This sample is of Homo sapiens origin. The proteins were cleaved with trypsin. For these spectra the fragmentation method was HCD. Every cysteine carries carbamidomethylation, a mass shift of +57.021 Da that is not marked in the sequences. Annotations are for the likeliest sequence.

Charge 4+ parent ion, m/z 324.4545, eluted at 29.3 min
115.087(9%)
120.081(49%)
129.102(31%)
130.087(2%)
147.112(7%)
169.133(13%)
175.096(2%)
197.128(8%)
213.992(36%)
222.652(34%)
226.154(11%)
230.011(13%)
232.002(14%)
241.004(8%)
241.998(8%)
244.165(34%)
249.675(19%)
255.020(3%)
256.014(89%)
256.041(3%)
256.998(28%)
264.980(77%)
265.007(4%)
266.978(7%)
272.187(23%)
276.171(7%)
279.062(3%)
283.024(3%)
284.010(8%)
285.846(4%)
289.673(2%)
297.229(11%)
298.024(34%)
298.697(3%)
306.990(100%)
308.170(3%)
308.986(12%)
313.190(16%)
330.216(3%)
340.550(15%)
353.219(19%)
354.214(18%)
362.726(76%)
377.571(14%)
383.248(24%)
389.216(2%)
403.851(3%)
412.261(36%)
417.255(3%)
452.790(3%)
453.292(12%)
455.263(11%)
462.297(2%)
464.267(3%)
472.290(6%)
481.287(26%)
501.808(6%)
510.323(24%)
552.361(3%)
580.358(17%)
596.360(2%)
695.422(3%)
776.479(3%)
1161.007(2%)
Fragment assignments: y1 +K at 147.112, y2 +P at 244.165, y5 2+ +RPV at 298.697, y6 2+ +Q at 362.726, y7 2+ +V at 412.261, y9 2+ +PV at 510.323, y9 3+ at 340.550, y10 3+ +K at 383.248, b2 +FK at 276.171, b4 +PV at 472.290, b7 3+ +VQR at 285.846, y1-H2O at 129.102, y1-NH3 at 130.087, y2-H2O at 226.154, y6-NH3 2+ at 354.214, y9-NH3 2+ at 501.808, b4-NH3 at 455.263, int. VQRP at 481.287, int. PVVQR at 580.358, immonium F at 120.081
Sequence: FKPVVQRPVPK
Estimated confidence: 99%
Elemental formula: C62H103N17O13
Monoisotopic mass: 1293.7921 Da
Protein's organism: Homo sapiens
Observed mass: 1293.789 Da